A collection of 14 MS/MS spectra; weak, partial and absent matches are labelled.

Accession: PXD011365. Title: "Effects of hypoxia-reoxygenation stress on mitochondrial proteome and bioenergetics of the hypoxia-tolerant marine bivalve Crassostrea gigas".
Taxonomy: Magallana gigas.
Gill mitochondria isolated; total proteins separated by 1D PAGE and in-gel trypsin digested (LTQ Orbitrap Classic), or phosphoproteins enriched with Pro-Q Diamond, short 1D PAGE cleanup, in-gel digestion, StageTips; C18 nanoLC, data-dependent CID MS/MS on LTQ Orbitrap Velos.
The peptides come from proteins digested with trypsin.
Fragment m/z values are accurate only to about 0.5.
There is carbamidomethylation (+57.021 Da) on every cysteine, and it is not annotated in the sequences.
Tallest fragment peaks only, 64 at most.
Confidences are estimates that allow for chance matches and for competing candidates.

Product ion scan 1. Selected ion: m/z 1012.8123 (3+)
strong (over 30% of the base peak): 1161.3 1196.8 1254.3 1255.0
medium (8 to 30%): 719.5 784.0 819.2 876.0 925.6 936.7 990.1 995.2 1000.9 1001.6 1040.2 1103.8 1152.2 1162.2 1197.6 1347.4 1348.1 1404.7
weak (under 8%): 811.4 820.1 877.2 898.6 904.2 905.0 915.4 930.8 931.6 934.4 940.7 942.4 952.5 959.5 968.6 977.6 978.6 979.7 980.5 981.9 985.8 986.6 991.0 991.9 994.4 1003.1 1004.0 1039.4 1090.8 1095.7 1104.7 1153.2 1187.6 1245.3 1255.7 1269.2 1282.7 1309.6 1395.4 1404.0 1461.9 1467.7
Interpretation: LDNWDADQVEVLAEKGNDLVNEEYEK picked at isotope +1 (75%); alternatively LDN(+0.98)WDADQVEVLAEKGNDLVNEEYEK (20%); alternatively LDNWDADQ(+0.98)VEVLAEKGNDLVNEEYEK (5%)
Peak identities under the best match: 719.5 -> y(12) 2+, 784.0 -> y(13) 2+, 811.4 -> y(6), 819.2 -> y(14) 2+, 876.0 -> y(15) 2+, 925.6 -> y(16) 2+, 936.7 -> y(24) 3+, 990.1 -> y(17) 2+, 1103.8 -> y(19) 2+, 1152.2 -> y(20)-H2O 2+, 1161.3 -> y(20) 2+, 1196.8 -> y(21) 2+, 1254.3 -> y(22) 2+, 1309.6 -> y(11), 1347.4 -> y(23) 2+

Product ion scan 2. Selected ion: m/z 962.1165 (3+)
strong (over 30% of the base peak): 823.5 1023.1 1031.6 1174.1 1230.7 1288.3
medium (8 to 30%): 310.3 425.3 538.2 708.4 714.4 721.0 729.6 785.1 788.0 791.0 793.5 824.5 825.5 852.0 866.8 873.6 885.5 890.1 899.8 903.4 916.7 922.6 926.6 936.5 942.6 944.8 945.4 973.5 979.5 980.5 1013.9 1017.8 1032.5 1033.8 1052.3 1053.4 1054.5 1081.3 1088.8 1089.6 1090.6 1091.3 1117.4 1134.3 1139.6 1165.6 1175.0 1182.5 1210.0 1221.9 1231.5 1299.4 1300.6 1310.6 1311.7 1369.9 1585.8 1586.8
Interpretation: SLNFLNHVQEQFQCCGVN(+0.98)GIIDYK (99%)
Peak identities: 310.3 -> y(2), 425.3 -> y(3), 538.2 -> y(4), 708.4 -> y(6), 714.4 -> y(12) 2+, 729.6 -> b(12) 2+, 788.0 -> y(13) 2+, 793.5 -> b(13) 2+, 823.5 -> y(7), 824.5 -> y(7) 13C, 852.0 -> y(14) 2+, 873.6 -> b(14) 2+, 916.7 -> y(15) 2+, 922.6 -> y(8), 979.5 -> y(9), 1031.6 -> b(17) 2+, 1053.4 -> b(9), 1054.5 -> b(9) 13C, 1117.4 -> b(19) 2+, 1139.6 -> y(10), 1174.1 -> b(20) 2+, 1182.5 -> b(10), 1230.7 -> b(21) 2+, 1288.3 -> b(22) 2+, 1299.4 -> y(11), 1300.6 -> y(11) 13C, 1310.6 -> b(11), 1311.7 -> b(11) 13C, 1369.9 -> b(23) 2+, 1585.8 -> b(13), 1586.8 -> b(13) 13C

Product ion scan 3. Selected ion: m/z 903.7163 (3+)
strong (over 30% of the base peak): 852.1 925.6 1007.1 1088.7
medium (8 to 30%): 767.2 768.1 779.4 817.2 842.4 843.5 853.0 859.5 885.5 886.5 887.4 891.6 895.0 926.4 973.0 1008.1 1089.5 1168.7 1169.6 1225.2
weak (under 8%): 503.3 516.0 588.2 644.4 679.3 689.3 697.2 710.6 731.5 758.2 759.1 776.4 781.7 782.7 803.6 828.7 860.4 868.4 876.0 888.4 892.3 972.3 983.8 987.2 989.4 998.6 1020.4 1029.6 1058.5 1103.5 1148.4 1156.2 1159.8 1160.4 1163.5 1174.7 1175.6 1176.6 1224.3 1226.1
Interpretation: EMLCYYFPDASNN(+0.98)DEKSPVSEGR (55%); alternatively EMLCYYFPDASN(+0.98)NDEKSPVSEGR (45%)
Peak identities under the best match: 644.4 -> y(6), 679.3 -> b(5)-H2O, 697.2 -> b(5), 710.6 -> y(13) 2+, 731.5 -> y(7), 779.4 -> y(20) 3+, 817.2 -> y(21) 3+, 842.4 -> y(8)-NH3 or b(6)-H2O, 852.1 -> y(16) 2+, 859.5 -> y(8), 925.6 -> y(17) 2+, 989.4 -> b(7)-H2O, 1007.1 -> y(18) 2+, 1088.7 -> y(19) 2+, 1103.5 -> y(10), 1168.7 -> y(20) 2+, 1225.2 -> y(21) 2+

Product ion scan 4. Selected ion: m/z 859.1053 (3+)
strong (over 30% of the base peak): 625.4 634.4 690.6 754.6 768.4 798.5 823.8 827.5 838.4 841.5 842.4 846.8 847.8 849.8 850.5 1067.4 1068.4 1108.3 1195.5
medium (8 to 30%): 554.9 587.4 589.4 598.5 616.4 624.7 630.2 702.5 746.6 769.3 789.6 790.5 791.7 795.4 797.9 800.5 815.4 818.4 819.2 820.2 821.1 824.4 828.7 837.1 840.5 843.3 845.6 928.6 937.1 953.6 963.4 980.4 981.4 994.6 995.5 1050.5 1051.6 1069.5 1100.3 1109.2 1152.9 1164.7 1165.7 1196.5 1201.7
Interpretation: QRQNLQVQLSALQSDYDNLNAR picked at isotope +1 (98%)
Peak identities: 554.9 -> b(9) 2+, 587.4 -> y(5), 598.5 -> b(10) 2+ or y(10) 2+, 690.6 -> b(12) 2+ or y(12) 2+, 754.6 -> b(13) 2+, 768.4 -> b(6), 769.3 -> b(6) 13C, 797.9 -> b(14) 2+, 937.1 -> b(16) 2+, 963.4 -> y(8)-NH3, 980.4 -> y(8), 994.6 -> b(17) 2+, 1067.4 -> y(9), 1108.3 -> b(19) 2+, 1195.5 -> y(10), 1196.5 -> y(10) 13C

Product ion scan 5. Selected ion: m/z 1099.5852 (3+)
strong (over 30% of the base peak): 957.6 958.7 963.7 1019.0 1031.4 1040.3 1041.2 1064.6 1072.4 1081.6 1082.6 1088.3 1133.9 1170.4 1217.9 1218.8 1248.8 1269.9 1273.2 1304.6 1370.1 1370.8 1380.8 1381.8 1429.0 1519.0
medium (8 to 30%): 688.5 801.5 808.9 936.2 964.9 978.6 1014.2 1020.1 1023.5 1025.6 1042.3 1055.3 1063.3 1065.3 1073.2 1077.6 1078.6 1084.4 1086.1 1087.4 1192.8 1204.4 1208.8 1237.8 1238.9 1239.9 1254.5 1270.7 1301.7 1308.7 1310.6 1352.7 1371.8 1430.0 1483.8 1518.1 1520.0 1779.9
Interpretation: EVFDSVLNHETVPLVVHYLFGVLENLANK picked at isotope +1 (80%); alternatively EVFDSVLN(+0.98)HETVPLVVHYLFGVLENLANK (5%)
Peak identities under the best match: 688.5 -> y(6), 801.5 -> y(7), 808.9 -> y(14) 2+, 936.2 -> y(25) 3+, 957.6 -> y(9), 958.7 -> b(17) 2+, 963.7 -> y(17) 2+, 1023.5 -> b(9)-H2O or y(27) 3+, 1040.3 -> b(18) 2+, 1170.4 -> b(20) 2+, 1217.9 -> y(11), 1304.6 -> b(23) 2+, 1310.6 -> y(23) 2+, 1352.7 -> b(12)-H2O, 1370.8 -> b(12), 1371.8 -> b(12) 13C, 1380.8 -> y(12), 1381.8 -> y(12) 13C, 1518.1 -> y(13)

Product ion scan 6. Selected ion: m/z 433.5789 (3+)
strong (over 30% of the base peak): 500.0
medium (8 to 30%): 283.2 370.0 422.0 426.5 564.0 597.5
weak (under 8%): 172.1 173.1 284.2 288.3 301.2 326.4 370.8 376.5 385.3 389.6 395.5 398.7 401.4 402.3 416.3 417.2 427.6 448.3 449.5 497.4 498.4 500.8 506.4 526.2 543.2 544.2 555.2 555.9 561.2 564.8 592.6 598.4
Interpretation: DGQFLSHLLIR (99%)
Peak identities: 173.1 -> b(2), 283.2 -> b(3)-H2O, 288.3 -> y(2), 301.2 -> b(3), 326.4 -> y(5) 2+, 370.0 -> y(6) 2+, 426.5 -> y(7) 2+, 448.3 -> b(4), 500.0 -> y(8) 2+, 561.2 -> b(5), 564.0 -> y(9) 2+

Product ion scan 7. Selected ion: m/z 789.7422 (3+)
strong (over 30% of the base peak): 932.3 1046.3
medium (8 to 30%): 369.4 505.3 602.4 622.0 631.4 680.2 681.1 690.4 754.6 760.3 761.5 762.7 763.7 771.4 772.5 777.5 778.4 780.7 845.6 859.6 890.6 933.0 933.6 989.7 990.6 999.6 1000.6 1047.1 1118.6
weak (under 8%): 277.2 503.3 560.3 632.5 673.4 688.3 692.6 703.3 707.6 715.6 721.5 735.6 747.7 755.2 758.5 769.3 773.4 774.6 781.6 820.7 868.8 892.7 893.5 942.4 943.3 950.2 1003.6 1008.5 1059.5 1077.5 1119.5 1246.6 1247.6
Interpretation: EHGLQGIIAQDPVYTIFDPPR picked at isotope +1 (90%); alternatively EHGLQGIIAQ(+0.98)DPVYTIFDPPR (5%)
Peak identities under the best match: 631.4 -> y(5), 632.5 -> y(5) 13C, 680.2 -> b(13) 2+, 760.3 -> y(13) 2+, 761.5 -> b(14) 2+, 845.6 -> y(7), 859.6 -> b(16)-H2O 2+, 933.0 -> b(17)-H2O 2+, 999.6 -> b(18) 2+, 1008.5 -> y(8)

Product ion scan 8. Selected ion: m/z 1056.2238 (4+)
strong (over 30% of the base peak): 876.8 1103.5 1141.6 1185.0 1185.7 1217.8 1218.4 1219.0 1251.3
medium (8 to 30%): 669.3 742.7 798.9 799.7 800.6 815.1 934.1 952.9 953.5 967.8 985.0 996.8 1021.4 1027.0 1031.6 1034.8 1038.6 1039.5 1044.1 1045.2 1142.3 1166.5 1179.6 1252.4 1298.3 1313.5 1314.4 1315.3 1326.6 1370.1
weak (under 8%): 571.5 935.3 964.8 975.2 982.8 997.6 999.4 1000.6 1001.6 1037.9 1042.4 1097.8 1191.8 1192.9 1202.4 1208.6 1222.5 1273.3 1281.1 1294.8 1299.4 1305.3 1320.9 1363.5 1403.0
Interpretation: VGEGQVVMN(+0.98)CCMGGDWGEEEREDIPSPLANREPFEVK (30%); alternatively VGEGQVVMNCCMGGDWGEEER(+0.98)EDIPSPLANREPFEVK (30%); alternatively VGEGQVVMNCCMGGDWGEEEREDIPSPLANREPFEVK picked at isotope +1 (20%); alternatively VGEGQ(+0.98)VVMNCCMGGDWGEEEREDIPSPLANREPFEVK (5%); alternatively anything else (15%)
Peak identities under the best match: 669.3 -> b(7), 742.7 -> y(13) 2+, 876.8 -> y(22) 3+, 934.1 -> y(24) 3+, 952.9 -> y(25) 3+, 996.8 -> y(26) 3+, 1000.6 -> y(8)-H2O, 1001.6 -> y(8)-NH3, 1103.5 -> y(28) 3+, 1141.6 -> y(29) 3+, 1191.8 -> b(21) 2+, 1192.9 -> y(20) 2+, 1218.4 -> y(31) 3+ or b(11)-NH3, 1251.3 -> y(32) 3+, 1313.5 -> b(23) 2+, 1314.4 -> y(22) 2+, 1326.6 -> b(35) 3+, 1370.1 -> b(24) 2+

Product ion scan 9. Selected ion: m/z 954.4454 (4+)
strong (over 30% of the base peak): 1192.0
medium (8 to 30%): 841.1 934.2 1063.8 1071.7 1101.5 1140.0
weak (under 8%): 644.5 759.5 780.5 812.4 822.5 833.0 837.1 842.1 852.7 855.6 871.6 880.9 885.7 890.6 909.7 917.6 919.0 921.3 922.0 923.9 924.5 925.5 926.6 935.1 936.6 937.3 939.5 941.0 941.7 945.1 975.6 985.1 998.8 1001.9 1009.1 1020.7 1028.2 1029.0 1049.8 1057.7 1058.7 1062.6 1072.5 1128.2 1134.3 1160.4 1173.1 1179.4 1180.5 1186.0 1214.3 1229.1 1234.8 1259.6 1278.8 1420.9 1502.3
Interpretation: LQGVDIECQTDKGDISSTSVYGQNNSFHSNTGNIK picked at isotope +1 (50%); alternatively LQGVDIECQTDKGDISSTSVYGQNNSFHSNTGN(+0.98)IK (10%); alternatively LQGVDIECQTDKGDISSTSVYGQNNSFHSN(+0.98)TGNIK (10%); alternatively anything else (30%)
Peak identities under the best match: 841.1 -> y(15) 2+, 934.2 -> y(17) 2+, 1063.8 -> y(29) 3+, 1071.7 -> y(20) 2+, 1101.5 -> y(30) 3+, 1128.2 -> y(21) 2+, 1140.0 -> b(21)-H2O 2+ or y(31) 3+, 1192.0 -> y(33) 3+, 1214.3 -> y(23) 2+

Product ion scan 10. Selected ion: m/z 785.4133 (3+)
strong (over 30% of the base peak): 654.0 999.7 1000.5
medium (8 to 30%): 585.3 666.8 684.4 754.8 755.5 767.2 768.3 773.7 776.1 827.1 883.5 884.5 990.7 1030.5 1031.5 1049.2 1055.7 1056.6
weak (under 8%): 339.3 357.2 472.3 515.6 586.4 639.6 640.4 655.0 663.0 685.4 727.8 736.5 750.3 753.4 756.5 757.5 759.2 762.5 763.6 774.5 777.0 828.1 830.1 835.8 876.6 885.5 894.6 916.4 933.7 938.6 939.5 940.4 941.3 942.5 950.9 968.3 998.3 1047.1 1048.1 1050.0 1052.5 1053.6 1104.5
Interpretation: EQVPLEKN(+0.98)GDNVFQAVIDLPK (85%); alternatively EQVPLEKNGDN(+0.98)VFQAVIDLPK (10%)
Peak identities under the best match: 472.3 -> y(4), 585.3 -> y(5), 586.4 -> y(5) 13C, 654.0 -> b(12)-H2O 2+, 666.8 -> y(18) 3+, 684.4 -> y(6), 685.4 -> y(6) 13C, 755.5 -> y(7), 756.5 -> y(7) 13C, 827.1 -> b(15)-H2O 2+, 883.5 -> y(8), 884.5 -> y(8) 13C, 939.5 -> b(8), 950.9 -> y(17) 2+, 990.7 -> y(18)-H2O 2+ or b(18)-H2O 2+, 999.7 -> y(18) 2+ or b(18) 2+, 1030.5 -> y(9), 1031.5 -> y(9) 13C, 1049.2 -> y(19) 2+

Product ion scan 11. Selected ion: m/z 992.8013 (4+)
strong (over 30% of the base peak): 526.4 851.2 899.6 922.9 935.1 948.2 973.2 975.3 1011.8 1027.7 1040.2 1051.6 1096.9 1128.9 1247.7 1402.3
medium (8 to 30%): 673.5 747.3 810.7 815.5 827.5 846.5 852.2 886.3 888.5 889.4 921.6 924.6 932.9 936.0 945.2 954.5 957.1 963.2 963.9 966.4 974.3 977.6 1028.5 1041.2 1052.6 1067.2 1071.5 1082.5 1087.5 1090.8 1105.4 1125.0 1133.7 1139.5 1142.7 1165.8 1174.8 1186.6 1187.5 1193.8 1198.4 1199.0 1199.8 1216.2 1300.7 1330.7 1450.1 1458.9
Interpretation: LTNAELTGGTFSLSNIGVIGGTYARPVILPPEVAIGALGK picked at isotope +1 (40%); alternatively anything else (60%)
Peak identities: 526.4 -> y(11) 2+, 851.2 -> y(17) 2+, 888.5 -> y(27) 3+ or b(18) 2+, 954.5 -> y(10), 1011.8 -> y(20) 2+, 1040.2 -> y(21) 2+, 1051.6 -> y(11), 1096.9 -> y(22) 2+, 1105.4 -> b(11), 1174.8 -> y(24) 2+, 1247.7 -> b(25) 2+, 1402.3 -> b(28) 2+, 1458.9 -> b(29) 2+

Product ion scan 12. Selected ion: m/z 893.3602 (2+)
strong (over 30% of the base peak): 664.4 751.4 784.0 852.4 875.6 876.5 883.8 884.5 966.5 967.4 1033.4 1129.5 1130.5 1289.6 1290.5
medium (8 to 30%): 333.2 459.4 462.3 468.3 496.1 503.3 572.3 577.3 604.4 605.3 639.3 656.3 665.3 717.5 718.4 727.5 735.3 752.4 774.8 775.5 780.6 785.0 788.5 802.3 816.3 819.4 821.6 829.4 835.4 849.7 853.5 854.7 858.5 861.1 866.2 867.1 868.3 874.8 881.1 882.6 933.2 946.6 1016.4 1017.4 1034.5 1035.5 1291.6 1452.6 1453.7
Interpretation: SMNYCYNTSSDSEVK picked at isotope +1 (99%)
Peak identities: 333.2 -> b(3), 462.3 -> y(4), 468.3 -> a(4), 496.1 -> b(4), 577.3 -> y(5), 639.3 -> b(5)-NH3, 656.3 -> b(5), 664.4 -> y(6), 665.3 -> y(6) 13C, 751.4 -> y(7), 752.4 -> y(7) 13C, 784.0 -> y(13) 2+, 802.3 -> b(6)-NH3, 819.4 -> b(6), 835.4 -> y(8)-NH3, 849.7 -> y(14) 2+, 852.4 -> y(8), 853.5 -> y(8) 13C, 883.8 -> prec-H2O 2+, 933.2 -> b(7), 966.5 -> y(9), 967.4 -> y(9) 13C, 1016.4 -> b(8)-H2O, 1129.5 -> y(10), 1130.5 -> y(10) 13C, 1289.6 -> y(11), 1290.5 -> y(11) 13C, 1452.6 -> y(12), 1453.7 -> y(12) 13C

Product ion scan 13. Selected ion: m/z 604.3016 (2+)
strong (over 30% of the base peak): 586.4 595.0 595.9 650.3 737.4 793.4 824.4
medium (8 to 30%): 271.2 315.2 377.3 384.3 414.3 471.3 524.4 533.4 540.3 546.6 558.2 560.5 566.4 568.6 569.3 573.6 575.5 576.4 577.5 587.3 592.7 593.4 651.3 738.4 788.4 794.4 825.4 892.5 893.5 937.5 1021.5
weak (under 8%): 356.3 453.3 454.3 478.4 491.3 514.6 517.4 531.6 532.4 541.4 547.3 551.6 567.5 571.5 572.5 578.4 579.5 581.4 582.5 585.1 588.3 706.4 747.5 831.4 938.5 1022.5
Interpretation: AAQISSGN(+0.98)TTTR (98%)
Peak identities: 271.2 -> b(3), 356.3 -> a(4), 377.3 -> y(3), 384.3 -> b(4), 453.3 -> b(5)-H2O, 471.3 -> b(5), 478.4 -> y(4), 533.4 -> y(10) 2+, 540.3 -> b(6)-H2O, 558.2 -> b(6), 593.4 -> y(5), 595.0 -> prec-H2O 2+, 650.3 -> y(6), 651.3 -> y(6) 13C, 737.4 -> y(7), 738.4 -> y(7) 13C, 824.4 -> y(8), 825.4 -> y(8) 13C, 831.4 -> b(9), 937.5 -> y(9), 938.5 -> y(9) 13C

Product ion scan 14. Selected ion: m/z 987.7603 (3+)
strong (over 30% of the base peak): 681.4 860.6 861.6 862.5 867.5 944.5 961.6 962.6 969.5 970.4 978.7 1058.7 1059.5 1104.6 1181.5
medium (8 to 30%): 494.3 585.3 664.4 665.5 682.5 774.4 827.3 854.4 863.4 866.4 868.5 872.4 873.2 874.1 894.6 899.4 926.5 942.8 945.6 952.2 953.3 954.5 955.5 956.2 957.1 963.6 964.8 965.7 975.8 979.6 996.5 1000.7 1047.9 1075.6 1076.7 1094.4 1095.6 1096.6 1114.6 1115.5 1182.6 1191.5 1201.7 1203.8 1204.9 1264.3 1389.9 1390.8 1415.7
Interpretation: EQWDSQAVN(+0.98)DLQDSYGQEWTYNQR (65%); alternatively EQWDSQAVNDLQ(+0.98)DSYGQEWTYNQR (15%); alternatively anything else (20%)
Peak identities under the best match: 664.4 -> y(5)-NH3, 681.4 -> y(5), 682.5 -> y(5) 13C, 867.5 -> y(6), 868.5 -> y(6) 13C, 894.6 -> y(14) 2+, 926.5 -> b(8)-H2O, 944.5 -> b(8), 945.6 -> b(8) 13C, 952.2 -> y(15) 2+, 996.5 -> y(7), 1047.9 -> b(18) 2+, 1094.4 -> y(18) 2+, 1181.5 -> y(9), 1191.5 -> b(20) 2+, 1264.3 -> b(21)-H2O 2+, 1415.7 -> b(12)